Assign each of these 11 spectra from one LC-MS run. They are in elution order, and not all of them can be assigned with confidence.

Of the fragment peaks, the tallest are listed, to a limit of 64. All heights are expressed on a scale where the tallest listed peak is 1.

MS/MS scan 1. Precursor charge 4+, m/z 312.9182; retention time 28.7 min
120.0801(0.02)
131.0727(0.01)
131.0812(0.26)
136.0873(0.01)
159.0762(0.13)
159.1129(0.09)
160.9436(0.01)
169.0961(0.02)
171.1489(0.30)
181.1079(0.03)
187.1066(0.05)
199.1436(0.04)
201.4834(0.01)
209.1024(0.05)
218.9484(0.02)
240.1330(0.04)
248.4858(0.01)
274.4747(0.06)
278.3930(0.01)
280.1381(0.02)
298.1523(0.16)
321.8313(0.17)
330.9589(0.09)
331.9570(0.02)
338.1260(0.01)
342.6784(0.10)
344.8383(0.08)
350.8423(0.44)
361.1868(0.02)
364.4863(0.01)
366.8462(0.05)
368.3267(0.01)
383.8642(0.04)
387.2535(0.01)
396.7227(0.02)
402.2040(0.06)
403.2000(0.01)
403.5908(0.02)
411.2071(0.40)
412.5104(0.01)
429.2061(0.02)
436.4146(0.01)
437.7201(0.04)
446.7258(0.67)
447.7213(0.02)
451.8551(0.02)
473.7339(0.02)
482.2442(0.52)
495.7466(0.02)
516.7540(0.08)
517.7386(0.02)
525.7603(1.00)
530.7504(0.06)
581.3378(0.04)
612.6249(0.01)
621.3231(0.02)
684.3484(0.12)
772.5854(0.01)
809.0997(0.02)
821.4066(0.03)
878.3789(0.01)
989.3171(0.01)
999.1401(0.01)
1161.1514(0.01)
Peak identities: none made
Best candidate: not identified

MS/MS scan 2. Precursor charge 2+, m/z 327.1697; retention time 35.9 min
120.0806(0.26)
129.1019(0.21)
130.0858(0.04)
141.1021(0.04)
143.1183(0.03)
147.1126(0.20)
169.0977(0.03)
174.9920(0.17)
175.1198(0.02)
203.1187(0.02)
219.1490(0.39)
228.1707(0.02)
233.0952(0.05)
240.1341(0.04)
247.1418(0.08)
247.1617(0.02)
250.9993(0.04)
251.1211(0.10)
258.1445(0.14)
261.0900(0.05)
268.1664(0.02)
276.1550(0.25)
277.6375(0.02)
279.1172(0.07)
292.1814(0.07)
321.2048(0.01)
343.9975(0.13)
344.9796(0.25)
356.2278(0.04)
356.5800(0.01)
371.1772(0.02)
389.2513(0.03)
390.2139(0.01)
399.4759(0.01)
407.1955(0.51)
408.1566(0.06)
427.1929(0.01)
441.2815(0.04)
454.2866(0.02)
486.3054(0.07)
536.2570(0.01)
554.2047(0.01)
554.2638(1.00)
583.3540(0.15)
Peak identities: none made
Best candidate: not identified

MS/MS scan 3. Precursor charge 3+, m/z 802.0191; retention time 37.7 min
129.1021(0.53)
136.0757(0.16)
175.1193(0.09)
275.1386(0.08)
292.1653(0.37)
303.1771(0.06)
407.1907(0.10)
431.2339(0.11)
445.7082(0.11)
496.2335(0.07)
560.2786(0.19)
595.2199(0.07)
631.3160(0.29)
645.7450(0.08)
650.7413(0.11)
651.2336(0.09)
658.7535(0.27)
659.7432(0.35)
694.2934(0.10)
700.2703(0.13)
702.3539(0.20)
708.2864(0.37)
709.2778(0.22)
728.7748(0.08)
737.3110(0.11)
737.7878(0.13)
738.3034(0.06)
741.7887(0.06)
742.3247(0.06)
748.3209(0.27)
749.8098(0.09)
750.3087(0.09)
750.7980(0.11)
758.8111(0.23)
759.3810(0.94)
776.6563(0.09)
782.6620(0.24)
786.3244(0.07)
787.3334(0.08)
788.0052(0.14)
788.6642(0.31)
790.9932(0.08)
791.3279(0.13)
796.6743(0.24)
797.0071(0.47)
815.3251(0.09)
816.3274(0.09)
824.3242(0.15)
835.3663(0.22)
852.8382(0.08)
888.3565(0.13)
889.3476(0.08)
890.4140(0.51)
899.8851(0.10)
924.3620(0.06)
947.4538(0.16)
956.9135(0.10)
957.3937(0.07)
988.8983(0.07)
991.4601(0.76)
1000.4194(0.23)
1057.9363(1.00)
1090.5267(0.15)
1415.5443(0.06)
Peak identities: none made
Best candidate: no confident match
Several fragments fit a peptide of similar m/z: YKDSNEGEQNEVTM(ox)GAAEQQR [z=3] - 175.1193 is y1 | 292.1653 is b2 | 303.1771 is y2 | 407.1907 is b3 | 431.2339 is y3 | 560.2786 is y4 | 631.3160 is y5 | 702.3539 is y6 | 737.3110 is b6

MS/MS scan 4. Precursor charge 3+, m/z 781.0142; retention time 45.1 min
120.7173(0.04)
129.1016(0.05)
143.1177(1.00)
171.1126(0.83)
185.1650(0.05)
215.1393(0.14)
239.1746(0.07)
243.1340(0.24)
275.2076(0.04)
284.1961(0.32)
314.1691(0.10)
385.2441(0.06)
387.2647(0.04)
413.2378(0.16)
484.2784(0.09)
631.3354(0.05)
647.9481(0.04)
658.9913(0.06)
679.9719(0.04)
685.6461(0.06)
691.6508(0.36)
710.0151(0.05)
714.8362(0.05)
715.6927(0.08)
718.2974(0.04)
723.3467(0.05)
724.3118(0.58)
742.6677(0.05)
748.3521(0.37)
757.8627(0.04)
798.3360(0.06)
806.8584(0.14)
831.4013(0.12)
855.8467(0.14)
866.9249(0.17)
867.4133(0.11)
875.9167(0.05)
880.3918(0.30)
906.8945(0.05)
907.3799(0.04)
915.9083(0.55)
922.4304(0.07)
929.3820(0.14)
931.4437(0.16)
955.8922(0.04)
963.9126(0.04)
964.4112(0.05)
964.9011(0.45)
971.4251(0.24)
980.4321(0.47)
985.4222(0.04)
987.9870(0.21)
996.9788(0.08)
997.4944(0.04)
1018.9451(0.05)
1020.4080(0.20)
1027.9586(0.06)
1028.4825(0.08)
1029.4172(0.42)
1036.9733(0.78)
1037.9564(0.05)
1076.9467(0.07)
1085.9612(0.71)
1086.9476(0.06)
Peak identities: none made
Best candidate: unassigned

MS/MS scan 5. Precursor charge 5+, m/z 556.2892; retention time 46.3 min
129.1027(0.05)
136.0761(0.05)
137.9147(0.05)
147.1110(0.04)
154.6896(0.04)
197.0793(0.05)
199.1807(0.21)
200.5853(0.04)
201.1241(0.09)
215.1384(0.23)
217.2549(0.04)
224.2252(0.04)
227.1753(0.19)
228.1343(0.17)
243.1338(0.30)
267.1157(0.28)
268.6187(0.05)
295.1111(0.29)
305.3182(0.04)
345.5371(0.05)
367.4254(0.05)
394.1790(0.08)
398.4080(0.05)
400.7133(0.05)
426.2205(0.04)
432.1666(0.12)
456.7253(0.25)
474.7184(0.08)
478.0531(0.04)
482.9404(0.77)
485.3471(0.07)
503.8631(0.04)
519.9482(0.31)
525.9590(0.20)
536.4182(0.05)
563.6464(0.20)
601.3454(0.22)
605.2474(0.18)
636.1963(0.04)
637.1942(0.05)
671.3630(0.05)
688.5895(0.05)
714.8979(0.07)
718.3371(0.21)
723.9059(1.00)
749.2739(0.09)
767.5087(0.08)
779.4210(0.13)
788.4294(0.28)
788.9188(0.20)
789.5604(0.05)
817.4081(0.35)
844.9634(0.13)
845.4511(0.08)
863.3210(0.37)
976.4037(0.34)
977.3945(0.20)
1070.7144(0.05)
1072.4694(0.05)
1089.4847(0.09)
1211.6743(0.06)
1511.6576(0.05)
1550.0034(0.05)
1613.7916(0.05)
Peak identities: none made
Best candidate: no confident match

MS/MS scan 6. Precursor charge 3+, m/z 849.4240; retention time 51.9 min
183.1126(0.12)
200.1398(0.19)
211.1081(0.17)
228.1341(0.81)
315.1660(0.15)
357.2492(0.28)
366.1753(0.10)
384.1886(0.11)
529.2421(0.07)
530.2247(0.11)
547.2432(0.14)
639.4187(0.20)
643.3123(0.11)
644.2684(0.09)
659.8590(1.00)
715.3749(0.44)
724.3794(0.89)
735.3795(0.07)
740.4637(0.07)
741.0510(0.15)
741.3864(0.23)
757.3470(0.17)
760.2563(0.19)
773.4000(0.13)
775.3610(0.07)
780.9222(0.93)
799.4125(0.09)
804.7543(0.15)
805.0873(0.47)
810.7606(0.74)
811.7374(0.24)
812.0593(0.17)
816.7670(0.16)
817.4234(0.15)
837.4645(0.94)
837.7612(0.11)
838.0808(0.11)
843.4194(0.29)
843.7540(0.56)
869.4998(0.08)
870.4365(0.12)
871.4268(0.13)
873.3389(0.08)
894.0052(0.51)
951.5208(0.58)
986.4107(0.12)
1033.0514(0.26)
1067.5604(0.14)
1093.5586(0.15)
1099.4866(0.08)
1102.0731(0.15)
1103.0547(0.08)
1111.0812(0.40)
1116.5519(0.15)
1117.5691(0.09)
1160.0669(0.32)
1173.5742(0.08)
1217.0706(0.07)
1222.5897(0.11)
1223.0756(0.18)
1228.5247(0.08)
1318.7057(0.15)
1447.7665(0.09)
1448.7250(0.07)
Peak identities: none made
Best candidate: none found

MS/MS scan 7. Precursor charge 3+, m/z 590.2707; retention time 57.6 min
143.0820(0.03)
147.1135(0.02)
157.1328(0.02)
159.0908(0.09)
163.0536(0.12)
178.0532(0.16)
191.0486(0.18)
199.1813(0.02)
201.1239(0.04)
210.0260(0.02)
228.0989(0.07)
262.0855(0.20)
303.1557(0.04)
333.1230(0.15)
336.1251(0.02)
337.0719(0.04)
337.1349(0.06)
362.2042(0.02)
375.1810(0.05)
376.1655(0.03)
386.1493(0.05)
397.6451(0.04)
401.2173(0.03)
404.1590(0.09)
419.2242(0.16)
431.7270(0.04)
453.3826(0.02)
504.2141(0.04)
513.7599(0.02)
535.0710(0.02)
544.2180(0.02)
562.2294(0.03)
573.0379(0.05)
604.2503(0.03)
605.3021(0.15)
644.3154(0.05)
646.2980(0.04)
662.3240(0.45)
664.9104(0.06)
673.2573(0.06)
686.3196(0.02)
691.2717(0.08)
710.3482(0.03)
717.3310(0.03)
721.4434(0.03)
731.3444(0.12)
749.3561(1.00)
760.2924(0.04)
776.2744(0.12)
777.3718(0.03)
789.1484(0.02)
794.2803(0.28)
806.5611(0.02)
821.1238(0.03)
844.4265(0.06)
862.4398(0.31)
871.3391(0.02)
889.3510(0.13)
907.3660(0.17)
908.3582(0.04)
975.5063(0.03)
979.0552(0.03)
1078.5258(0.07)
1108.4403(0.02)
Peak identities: none made
Best candidate: no peptide assigned

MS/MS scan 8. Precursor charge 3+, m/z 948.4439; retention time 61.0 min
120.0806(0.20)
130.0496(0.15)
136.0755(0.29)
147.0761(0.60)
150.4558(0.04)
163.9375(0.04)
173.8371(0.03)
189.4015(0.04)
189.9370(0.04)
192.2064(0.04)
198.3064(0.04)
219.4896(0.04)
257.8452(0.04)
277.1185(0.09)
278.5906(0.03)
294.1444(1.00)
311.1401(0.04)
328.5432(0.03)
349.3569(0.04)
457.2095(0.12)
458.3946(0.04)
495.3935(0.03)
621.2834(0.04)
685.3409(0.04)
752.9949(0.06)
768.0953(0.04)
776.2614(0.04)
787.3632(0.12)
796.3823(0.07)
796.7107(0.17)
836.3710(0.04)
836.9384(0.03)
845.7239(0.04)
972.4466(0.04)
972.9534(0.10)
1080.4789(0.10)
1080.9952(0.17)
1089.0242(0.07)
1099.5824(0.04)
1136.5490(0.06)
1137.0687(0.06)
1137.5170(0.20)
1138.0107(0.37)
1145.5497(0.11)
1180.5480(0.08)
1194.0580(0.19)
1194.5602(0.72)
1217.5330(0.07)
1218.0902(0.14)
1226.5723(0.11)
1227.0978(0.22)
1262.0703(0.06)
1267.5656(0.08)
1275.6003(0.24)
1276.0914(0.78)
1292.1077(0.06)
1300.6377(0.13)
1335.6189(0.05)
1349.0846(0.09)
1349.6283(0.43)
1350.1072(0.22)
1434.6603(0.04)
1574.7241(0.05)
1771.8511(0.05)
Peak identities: none made
Best candidate: none found

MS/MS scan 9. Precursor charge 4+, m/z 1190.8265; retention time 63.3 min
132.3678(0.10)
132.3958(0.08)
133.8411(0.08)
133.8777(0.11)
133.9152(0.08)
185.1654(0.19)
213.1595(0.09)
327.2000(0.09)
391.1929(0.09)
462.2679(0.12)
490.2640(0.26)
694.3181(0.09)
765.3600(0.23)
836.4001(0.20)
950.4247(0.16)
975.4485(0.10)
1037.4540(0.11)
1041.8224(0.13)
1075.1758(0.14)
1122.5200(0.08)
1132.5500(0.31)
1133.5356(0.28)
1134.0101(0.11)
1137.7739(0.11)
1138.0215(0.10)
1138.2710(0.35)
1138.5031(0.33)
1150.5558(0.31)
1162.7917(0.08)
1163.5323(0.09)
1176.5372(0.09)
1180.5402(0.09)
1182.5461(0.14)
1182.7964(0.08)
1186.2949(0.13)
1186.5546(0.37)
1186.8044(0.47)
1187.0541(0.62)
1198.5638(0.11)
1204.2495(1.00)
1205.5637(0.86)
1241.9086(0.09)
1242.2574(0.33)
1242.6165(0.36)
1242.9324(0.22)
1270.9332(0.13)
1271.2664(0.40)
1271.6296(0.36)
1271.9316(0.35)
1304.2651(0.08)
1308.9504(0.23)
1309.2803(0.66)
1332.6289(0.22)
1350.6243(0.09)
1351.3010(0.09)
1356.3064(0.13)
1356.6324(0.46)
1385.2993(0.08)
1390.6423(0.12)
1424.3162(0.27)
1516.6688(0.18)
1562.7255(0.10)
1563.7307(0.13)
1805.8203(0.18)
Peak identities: none made
Best candidate: unassigned

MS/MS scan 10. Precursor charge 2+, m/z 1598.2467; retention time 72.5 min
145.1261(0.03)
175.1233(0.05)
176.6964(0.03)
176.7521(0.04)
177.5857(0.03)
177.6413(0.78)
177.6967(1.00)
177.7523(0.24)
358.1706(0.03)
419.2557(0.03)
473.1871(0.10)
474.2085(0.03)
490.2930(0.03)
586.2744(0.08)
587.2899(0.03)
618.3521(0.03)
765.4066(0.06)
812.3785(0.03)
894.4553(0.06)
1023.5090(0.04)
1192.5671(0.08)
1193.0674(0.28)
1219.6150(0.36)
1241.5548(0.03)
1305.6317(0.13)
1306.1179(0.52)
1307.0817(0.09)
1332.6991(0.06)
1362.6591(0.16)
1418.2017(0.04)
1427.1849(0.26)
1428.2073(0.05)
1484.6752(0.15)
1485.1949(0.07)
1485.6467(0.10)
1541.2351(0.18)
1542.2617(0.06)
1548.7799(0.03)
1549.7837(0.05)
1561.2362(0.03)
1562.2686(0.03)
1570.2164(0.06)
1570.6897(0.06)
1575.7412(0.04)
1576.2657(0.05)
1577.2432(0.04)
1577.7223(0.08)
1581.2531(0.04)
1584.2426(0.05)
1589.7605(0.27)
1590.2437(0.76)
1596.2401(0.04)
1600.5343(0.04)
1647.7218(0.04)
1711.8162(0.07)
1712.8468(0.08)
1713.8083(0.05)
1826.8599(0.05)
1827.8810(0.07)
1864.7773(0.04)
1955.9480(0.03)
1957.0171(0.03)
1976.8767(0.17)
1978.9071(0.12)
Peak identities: 765.4066 is y7 | 894.4553 is y8 | 1023.5090 is y9 | 1219.6150 is y11 | 1332.6991 is y12 | 1548.7799 is y14 | 1711.8162 is y15 | 1826.8599 is y16 | 1192.5671 is y21^2 | 1305.6317 is y23^2 | 473.1871 is b4 | 586.2744 is b5 | 812.3785 is b7 | 1241.5548 is b11 | 1484.6752 is b13 | 1647.7218 is b14 | 1976.8767 is b17 | 1589.7605 is precursor-17^2 | 1549.7837 is y14 13C
Best candidate: DIDELPEPSNMKDYSEIPVEEFGAAMLR (prob. 90%)

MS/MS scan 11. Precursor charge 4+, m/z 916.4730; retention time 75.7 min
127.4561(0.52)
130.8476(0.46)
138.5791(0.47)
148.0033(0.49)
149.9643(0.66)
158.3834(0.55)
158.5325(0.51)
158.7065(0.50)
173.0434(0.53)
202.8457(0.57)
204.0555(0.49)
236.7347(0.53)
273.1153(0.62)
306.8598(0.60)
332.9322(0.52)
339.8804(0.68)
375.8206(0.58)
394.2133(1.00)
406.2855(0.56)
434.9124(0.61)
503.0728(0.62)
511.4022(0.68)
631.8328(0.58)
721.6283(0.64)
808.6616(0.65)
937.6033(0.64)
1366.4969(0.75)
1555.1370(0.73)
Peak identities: none made
Best candidate: no confident match

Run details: The sample originates from Schizosaccharomyces pombe. The study asks which proteins associate with the essential fission yeast G-patch protein Cwf28, to place it within the spliceosome. Native Cwf28-containing complexes were isolated by tandem affinity purification from a TAP-tagged strain and identified by LC-MS/MS. Two biological replicates were each measured in technical duplicate, with no control pulldown. Tandem affinity purification of Cwf28-TAP complexes; DTT reduction, iodoacetamide alkylation, overnight trypsin digestion, C18 microtip cleanup; nanoLC C18 60-min gradient on Orbitrap Elite, DDA Top15 HCD; technical duplicates; MaxQuant iBAQ. Sample details: strain: h- cwf28-TAP::KanMX4; genotype: Cwf28 C-terminally TAP-tagged; material: tandem affinity purification eluate from cells; treatment: bait: Cwf28-TAP; medium: YE + 5S, 32 °C; extract: tandem affinity purification, tryptic digest. The proteins underwent trypsin digestion. The instrument was LTQ Orbitrap Elite, and the fragmentation method was HCD.